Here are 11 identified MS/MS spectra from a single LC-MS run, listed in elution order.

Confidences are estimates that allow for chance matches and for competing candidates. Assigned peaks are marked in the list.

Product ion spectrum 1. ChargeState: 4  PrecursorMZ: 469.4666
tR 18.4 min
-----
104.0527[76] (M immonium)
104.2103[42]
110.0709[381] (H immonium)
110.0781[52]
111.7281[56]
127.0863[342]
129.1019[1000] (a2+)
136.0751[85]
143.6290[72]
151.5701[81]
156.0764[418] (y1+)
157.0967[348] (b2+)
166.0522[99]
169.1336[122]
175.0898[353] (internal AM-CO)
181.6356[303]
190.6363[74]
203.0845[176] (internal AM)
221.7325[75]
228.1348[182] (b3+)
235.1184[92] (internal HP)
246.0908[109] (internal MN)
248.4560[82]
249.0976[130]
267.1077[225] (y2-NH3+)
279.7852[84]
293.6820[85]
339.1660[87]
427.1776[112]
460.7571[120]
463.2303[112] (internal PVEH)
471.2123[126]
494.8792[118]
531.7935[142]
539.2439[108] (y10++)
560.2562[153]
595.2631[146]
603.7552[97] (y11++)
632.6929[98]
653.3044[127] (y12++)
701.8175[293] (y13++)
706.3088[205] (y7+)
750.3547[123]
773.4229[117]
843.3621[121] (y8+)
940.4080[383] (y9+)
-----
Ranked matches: {"GVAMNPVEHPHGGGNHQH": "99%"}
Monoisotopic mass: 1873.8390 Da
Error: -0.9 ppm
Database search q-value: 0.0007

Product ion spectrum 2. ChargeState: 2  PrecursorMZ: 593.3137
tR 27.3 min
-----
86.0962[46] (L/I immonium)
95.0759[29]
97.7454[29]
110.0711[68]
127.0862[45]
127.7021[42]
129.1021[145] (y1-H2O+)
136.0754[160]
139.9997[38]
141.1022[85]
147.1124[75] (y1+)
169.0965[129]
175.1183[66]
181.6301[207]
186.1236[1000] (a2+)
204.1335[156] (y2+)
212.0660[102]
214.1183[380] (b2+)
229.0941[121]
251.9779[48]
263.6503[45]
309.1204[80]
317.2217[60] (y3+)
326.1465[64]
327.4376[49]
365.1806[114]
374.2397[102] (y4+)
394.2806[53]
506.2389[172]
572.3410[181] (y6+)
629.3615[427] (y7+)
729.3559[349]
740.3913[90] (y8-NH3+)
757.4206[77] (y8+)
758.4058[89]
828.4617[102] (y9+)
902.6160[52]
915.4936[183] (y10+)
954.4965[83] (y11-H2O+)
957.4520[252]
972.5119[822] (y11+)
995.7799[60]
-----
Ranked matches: {"NVGSAQGPTGLGK": "99%"}
Monoisotopic mass: 1184.6149 Da
Error: -1.8 ppm
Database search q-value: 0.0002

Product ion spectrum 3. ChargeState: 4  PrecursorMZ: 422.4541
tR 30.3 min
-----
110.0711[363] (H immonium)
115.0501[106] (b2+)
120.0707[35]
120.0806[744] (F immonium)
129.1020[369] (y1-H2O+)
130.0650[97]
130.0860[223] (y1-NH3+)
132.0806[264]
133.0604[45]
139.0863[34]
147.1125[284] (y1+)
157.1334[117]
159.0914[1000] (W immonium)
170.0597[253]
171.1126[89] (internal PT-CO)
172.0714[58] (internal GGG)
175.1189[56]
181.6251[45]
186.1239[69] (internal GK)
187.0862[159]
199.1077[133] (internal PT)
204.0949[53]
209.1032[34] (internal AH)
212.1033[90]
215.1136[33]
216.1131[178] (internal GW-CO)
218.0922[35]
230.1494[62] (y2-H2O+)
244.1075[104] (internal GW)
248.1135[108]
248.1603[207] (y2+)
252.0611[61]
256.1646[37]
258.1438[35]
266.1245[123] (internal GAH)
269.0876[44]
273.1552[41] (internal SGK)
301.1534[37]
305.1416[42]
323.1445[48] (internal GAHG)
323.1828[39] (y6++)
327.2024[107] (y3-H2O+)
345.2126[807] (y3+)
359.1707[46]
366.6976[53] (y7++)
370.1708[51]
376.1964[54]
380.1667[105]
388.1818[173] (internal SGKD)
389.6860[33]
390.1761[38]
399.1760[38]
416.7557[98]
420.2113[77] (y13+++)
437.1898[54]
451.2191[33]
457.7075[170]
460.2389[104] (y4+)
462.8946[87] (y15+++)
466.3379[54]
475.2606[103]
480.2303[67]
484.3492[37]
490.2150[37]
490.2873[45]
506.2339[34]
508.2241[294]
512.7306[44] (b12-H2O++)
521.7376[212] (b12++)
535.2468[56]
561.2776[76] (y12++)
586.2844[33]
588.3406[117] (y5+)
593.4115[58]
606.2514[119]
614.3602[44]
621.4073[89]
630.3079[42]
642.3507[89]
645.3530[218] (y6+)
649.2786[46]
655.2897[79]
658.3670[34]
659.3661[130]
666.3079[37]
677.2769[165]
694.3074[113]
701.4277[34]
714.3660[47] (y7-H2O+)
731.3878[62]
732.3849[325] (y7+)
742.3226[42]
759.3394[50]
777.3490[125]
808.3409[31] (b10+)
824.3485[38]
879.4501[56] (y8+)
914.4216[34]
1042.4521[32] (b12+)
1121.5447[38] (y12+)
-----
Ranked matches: {"GGWGAHGGGAFSGKDPTK": "99%"}
Monoisotopic mass: 1685.7910 Da
Error: -2.2 ppm
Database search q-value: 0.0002

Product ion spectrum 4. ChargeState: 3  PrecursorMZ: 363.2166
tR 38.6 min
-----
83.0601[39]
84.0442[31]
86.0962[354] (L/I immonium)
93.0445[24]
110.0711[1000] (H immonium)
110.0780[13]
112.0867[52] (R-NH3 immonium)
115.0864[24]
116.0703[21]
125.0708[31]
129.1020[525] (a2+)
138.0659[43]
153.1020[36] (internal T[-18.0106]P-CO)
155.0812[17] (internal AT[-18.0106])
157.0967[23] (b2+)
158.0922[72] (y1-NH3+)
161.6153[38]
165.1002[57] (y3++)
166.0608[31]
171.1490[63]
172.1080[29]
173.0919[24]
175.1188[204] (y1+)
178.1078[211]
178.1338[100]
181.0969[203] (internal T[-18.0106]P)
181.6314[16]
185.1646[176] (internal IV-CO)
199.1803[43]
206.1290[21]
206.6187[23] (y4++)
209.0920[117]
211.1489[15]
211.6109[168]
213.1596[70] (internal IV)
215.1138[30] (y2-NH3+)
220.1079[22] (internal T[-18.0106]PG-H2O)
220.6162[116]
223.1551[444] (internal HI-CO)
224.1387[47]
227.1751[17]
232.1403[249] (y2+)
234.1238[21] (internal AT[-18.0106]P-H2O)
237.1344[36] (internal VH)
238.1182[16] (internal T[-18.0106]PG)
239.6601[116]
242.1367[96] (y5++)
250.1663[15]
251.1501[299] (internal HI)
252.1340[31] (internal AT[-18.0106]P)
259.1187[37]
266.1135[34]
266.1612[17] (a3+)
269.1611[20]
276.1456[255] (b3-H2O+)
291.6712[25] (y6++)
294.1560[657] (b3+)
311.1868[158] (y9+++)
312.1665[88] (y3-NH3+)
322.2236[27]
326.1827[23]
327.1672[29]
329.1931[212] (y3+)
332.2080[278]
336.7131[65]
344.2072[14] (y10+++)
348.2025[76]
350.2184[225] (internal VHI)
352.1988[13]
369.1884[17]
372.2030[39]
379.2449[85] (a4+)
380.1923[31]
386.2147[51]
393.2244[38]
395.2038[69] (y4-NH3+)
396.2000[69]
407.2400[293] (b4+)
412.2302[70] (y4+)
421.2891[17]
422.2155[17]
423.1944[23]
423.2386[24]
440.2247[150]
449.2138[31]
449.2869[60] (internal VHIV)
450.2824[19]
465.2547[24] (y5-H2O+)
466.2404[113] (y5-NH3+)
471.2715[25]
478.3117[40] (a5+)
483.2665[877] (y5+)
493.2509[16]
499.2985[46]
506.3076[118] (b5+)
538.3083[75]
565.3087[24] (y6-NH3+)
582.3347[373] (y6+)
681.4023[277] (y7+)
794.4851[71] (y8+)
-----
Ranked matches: {"GVHIVVAT[-18.0106]PGR": "90%"}
Monoisotopic mass: 1086.6298 Da
Error: -1.7 ppm
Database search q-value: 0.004

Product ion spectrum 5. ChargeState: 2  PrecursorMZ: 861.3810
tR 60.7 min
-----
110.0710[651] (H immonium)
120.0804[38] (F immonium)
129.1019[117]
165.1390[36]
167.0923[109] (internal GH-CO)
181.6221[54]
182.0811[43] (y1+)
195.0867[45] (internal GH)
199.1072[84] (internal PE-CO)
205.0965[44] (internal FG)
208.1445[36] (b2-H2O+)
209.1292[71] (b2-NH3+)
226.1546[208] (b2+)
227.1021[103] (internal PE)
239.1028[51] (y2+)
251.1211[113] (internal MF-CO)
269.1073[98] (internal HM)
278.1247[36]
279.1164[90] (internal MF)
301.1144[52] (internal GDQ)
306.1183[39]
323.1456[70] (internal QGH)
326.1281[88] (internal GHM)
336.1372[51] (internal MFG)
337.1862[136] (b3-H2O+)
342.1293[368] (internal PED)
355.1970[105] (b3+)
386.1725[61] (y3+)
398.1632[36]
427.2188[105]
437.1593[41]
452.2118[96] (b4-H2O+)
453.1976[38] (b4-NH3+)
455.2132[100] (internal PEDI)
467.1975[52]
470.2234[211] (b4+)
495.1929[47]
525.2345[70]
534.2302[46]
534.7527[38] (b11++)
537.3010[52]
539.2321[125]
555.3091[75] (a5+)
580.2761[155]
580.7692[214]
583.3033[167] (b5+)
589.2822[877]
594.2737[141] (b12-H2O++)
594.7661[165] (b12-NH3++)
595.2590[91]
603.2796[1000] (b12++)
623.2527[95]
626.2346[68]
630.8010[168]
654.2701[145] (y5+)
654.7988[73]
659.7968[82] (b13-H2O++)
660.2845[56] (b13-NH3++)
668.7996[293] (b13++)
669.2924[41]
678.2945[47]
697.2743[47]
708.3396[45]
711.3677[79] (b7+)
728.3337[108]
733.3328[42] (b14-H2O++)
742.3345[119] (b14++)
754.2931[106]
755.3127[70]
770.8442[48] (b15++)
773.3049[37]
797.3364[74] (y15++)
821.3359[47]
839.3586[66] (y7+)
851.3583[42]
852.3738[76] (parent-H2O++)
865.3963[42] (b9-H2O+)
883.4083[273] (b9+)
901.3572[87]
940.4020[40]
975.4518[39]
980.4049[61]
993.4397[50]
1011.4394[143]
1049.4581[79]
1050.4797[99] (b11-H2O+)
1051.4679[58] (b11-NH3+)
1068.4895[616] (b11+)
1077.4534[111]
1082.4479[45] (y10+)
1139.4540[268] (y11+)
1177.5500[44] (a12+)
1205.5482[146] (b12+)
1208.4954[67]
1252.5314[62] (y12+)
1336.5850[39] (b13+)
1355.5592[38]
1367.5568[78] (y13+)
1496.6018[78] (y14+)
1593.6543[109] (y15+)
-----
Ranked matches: {"KPEDIGAGDQGHMFGY": "99%"}
Monoisotopic mass: 1720.7515 Da
Error: -2.4 ppm
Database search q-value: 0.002

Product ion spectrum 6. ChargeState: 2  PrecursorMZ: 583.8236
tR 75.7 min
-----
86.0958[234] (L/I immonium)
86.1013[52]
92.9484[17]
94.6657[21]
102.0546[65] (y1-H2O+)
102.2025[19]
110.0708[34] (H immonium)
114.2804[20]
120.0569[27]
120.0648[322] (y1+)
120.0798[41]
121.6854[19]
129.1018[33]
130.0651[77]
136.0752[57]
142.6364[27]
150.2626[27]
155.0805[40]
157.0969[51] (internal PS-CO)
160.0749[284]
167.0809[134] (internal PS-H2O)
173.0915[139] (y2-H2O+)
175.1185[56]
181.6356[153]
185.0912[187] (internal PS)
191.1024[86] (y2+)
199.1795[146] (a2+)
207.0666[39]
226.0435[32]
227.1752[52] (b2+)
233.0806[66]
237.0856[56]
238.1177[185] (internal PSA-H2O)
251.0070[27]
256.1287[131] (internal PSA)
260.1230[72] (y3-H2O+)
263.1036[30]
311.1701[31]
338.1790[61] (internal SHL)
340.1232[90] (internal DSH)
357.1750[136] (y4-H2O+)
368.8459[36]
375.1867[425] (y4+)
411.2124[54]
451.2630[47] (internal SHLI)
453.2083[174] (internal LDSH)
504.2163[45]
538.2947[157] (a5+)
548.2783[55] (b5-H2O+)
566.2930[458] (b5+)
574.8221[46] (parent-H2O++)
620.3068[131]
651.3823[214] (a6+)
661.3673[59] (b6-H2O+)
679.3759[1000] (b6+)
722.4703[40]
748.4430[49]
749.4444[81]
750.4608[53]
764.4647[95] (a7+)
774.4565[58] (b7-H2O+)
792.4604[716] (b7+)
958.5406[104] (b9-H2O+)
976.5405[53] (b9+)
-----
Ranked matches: {"LLDSHLIPSAT": "98%"}
Monoisotopic mass: 1165.6343 Da
Error: -1.4 ppm
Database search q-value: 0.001

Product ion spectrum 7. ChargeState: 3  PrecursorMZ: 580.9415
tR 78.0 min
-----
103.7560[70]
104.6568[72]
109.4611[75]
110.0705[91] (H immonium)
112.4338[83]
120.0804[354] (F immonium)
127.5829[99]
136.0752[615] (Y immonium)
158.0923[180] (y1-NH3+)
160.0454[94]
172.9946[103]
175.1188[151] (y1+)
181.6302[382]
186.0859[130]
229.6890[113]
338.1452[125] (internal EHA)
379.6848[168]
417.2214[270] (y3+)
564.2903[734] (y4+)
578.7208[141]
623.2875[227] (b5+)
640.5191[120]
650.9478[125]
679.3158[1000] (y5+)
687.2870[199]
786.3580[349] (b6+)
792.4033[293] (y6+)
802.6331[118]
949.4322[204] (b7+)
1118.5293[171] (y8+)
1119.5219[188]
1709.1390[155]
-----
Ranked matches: {"VWEHAYYLDFQNR": "99%"}
Monoisotopic mass: 1739.8056 Da
Error: -1.7 ppm
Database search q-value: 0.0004

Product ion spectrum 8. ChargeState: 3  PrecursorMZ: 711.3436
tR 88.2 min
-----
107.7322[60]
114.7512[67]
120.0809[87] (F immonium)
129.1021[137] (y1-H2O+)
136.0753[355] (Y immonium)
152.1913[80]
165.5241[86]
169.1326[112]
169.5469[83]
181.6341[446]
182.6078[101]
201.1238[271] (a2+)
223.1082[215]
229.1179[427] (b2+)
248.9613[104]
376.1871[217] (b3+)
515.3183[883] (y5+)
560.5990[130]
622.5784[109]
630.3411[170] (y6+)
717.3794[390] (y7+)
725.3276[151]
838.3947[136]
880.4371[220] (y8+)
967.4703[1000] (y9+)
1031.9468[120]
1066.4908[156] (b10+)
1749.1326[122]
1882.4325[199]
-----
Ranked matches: {"VEFYGGELNGVSYSDPATVK": "90%"}
Monoisotopic mass: 2131.0110 Da
Error: -0.9 ppm
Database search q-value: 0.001

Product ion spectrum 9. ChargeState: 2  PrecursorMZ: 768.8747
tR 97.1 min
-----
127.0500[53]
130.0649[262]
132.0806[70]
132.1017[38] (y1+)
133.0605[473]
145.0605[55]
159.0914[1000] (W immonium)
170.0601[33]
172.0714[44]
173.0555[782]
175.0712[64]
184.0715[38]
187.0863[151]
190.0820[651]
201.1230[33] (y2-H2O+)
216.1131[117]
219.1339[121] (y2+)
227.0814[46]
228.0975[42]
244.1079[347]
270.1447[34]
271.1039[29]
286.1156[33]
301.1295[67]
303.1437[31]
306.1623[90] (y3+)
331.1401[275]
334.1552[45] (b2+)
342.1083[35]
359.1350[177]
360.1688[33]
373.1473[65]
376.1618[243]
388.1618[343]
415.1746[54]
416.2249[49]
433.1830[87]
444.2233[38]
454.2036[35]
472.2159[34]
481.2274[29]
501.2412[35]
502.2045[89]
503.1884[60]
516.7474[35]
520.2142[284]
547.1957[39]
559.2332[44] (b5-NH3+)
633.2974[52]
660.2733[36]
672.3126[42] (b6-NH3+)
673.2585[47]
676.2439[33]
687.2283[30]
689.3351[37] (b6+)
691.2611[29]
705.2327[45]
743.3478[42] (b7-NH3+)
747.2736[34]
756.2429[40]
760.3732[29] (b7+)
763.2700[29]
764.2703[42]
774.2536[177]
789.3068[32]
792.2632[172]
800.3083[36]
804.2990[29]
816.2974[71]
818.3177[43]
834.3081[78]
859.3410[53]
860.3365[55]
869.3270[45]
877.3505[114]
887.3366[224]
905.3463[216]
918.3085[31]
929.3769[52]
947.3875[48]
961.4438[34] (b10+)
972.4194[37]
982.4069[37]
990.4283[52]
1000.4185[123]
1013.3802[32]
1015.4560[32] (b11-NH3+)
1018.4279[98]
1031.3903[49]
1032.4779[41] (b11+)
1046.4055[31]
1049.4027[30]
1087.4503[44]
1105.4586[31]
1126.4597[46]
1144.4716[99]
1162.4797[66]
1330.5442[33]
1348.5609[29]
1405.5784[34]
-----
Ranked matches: {"WFAGNLASGGAAGASSL": "95%"}
Monoisotopic mass: 1535.7369 Da
Error: -1.3 ppm
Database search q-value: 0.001

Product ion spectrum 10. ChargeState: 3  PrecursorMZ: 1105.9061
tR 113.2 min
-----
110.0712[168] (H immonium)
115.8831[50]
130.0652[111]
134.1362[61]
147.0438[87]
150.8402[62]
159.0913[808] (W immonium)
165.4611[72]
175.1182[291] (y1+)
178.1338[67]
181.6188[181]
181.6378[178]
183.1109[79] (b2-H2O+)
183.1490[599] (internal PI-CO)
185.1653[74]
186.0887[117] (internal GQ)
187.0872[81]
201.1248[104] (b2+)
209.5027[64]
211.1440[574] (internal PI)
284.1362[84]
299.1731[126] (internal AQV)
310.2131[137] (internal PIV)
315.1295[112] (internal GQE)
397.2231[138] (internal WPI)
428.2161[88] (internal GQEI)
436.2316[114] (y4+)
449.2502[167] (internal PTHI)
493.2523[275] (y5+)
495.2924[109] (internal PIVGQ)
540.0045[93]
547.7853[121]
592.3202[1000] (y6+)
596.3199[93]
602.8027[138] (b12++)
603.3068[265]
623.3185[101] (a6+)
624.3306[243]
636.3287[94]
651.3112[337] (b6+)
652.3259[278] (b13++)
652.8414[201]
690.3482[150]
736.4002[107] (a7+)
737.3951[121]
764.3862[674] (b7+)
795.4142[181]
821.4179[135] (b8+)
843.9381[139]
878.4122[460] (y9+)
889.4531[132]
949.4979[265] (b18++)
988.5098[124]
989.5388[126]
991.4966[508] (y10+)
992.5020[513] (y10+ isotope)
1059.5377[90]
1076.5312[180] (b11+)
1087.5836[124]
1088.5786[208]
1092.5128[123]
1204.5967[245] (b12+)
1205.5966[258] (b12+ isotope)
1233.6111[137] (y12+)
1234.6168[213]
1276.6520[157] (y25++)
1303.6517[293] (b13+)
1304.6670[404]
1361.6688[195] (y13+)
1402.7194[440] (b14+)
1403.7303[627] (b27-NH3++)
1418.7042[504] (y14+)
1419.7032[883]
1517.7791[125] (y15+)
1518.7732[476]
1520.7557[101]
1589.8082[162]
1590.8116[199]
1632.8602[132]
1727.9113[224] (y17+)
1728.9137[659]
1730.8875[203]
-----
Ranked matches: {"LSDPTHIGPSAQVVWPIVGQEILNGDVGGGFR": "99%"}
Monoisotopic mass: 3314.7048 Da
Error: -2.5 ppm
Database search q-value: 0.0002

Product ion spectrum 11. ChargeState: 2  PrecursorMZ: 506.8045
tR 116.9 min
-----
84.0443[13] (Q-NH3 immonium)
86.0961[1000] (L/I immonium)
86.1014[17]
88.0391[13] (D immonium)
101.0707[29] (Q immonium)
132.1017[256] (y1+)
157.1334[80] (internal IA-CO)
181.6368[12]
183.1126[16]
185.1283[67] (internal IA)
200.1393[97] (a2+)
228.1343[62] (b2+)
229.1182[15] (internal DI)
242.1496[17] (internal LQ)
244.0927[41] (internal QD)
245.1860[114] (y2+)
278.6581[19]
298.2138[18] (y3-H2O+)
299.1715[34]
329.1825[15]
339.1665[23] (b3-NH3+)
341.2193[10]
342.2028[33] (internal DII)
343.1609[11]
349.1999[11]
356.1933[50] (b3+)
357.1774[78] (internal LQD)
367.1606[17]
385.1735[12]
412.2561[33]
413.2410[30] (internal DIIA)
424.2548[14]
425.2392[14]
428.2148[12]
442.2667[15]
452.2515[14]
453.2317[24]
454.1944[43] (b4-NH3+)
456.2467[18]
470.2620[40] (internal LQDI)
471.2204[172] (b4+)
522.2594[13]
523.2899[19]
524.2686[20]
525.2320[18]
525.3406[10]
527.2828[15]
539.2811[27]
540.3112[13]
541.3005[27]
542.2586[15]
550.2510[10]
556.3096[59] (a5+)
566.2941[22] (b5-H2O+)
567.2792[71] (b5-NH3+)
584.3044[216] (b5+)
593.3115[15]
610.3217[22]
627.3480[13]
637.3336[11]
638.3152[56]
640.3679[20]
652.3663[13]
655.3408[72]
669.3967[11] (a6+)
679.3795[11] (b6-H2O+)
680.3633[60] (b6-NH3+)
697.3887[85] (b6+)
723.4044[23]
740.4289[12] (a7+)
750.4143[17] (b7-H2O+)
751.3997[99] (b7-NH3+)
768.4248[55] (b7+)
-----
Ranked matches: {"NLQDIIAIL": "99%"}
Monoisotopic mass: 1011.5964 Da
Error: -2.0 ppm
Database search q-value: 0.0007

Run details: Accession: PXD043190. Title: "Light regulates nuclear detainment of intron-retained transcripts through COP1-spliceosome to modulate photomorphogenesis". Sample: Arabidopsis thaliana. Sample details: genotype: DCS2 overexpression (YFP tag); treatment: immunoprecipitation bait DCS2 (YFP tag). Proteolysis: trypsin. Instrument: Orbitrap Fusion, HCD.